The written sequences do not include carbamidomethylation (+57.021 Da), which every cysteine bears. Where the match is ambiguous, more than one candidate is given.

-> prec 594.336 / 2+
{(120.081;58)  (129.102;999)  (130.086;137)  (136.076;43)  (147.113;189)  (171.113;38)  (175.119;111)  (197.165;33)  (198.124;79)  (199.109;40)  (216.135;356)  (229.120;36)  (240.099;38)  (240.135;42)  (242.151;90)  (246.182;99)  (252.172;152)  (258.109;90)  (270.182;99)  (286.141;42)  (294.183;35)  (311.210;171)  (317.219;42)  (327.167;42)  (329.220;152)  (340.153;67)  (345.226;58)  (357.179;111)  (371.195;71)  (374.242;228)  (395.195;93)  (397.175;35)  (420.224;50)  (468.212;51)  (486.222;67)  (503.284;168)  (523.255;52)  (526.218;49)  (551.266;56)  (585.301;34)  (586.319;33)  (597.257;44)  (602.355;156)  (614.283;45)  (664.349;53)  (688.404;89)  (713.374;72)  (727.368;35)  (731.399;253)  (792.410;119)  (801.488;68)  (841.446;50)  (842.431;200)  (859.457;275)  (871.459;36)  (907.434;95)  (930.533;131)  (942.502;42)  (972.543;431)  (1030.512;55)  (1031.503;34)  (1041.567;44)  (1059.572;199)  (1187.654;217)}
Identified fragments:
129.10,y1-H2O
130.09,y1-NH3
147.11,y1
171.11,internal-AV
198.12,b2-H2O
199.11,b2-NH3
216.14,b2
229.12,internal-EV
240.10,internal-QE-H2O
242.15,internal-LQ
246.18,y2
258.11,internal-QE
286.14,internal-VEG
311.21,b3-H2O
317.22,y3
329.22,b3
357.18,internal-QEV
371.20,internal-LQE
374.24,y4
486.22,internal-QEVE
503.28,y5
586.32,b5
602.36,y6
731.40,y7
841.45,y8-H2O
842.43,y8-NH3
859.46,y8
871.46,b8
942.50,b9
972.54,y9
1041.57,b10
Best candidate: SKLQEVEGAVK
Match confidence: 0.99
Competing matches: nothing close
Mods: none | Chemical formula: C51H90N14O18 | Matched intensity: 66% | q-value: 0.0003 | Protein match: Myosin-11 (Myh11, O08638) | Species: Mus musculus | Residues whose order the peaks leave open: S1-K2

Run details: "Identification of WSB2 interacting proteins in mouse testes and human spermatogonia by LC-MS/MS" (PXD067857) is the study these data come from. The study covers Homo sapiens and Mus musculus. The sample: material: testis lysate; treatment: anti-WSB2 pull-down. Digestion protease: trypsin. Mass spectrometer: Orbitrap Fusion Lumos. Fragments with a clear isotope pattern were recalculated as singly charged ions.